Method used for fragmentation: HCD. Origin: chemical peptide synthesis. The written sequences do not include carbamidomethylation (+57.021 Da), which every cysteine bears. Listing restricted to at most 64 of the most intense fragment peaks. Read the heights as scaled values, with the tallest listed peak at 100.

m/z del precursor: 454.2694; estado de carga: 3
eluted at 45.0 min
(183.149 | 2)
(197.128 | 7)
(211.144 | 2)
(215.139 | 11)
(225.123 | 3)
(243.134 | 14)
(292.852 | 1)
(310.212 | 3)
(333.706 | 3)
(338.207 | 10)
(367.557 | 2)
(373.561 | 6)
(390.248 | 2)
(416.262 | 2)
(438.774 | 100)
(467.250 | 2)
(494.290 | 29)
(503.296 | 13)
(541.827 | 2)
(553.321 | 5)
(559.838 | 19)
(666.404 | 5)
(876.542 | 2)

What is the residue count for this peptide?
11 residues long.

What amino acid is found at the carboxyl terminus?
Arginine (R)

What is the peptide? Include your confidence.
ELLEPILHQLR
Certainty: very high, 99%

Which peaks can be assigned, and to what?
183.149	PI-CO internal
211.144	PI internal
215.139	a2
225.123	b2-H2O
243.134	b2
333.706	y5^2
338.207	b3-H2O
373.561	y9^3
390.248	y6^2
416.262	y3
438.774	y7^2
467.250	b4-H2O
494.290	y8-H2O^2
503.296	y8^2
553.321	y4
559.838	y9^2
666.404	y5
876.542	y7